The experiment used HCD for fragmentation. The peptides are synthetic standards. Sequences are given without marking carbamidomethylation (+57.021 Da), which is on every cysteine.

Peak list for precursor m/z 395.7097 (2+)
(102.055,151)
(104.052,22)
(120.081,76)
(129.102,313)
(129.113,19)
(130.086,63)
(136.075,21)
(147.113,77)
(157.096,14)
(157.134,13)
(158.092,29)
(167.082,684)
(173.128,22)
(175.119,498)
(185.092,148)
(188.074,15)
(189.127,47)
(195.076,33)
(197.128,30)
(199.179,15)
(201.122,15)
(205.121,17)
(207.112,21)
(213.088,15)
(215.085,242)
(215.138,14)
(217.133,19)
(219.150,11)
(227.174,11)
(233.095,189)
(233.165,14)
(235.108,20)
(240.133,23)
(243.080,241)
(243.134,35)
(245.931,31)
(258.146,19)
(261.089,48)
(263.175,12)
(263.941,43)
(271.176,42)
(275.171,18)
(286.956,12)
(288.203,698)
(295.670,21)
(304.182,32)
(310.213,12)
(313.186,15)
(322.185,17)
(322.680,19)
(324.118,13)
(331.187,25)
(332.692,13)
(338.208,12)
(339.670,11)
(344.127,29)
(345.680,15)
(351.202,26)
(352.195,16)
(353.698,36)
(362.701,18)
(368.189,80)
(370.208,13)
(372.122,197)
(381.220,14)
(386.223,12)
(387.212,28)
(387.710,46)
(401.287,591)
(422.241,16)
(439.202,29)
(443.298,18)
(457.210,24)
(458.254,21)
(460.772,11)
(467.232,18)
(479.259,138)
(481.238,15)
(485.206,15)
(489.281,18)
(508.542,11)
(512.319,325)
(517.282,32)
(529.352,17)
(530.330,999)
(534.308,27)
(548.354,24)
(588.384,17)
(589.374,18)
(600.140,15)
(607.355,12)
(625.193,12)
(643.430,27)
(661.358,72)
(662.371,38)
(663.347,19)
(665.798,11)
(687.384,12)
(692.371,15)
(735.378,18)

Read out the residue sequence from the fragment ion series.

The precursor sits at m/z 395.7097 with charge 2+, so the neutral mass is 789.405 Da.

y ions read from the C-terminal end; the starting point is water plus a proton (19.018):
y1 175.119: +156.101 = R
y2 288.203: +113.084 = L/I
y3 401.287: +113.084 = L/I
y4 530.330: +129.043 = E
The last y ion falls 260.08 short of MH+, which corresponds to a gap that fits E + M (order open)

Together the steps give <260.08>ELLR, with each open stretch written as its mass. L is written for L/I.

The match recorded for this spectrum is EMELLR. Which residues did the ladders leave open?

EM weighs 260.083, for the gap of 260.08.
Peptide mass: 789.405 Da (calculated).

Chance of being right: 99%
Peak annotations: y(1) 175.119 | y(2) 288.203 | y(3) 401.287 | y(4) 530.330 | y(5)(2+) 331.187 | b(2) 261.089 | y(1)-NH3 158.092 | y(2)-NH3 271.176 | y(4)-H2O 512.319 | y(5)-H2O(2+) 322.185 | b(2)-H2O 243.080 | b(3)-H2O 372.122 | b(4)-H2O 485.206 | a(1) 102.055 | a(2) 233.095 | int(LL-CO) 199.179 | int(EL-CO) 215.138 | int(LL) 227.174 | int(EL) 243.134 | immonium M 104.052 | immonium R 129.113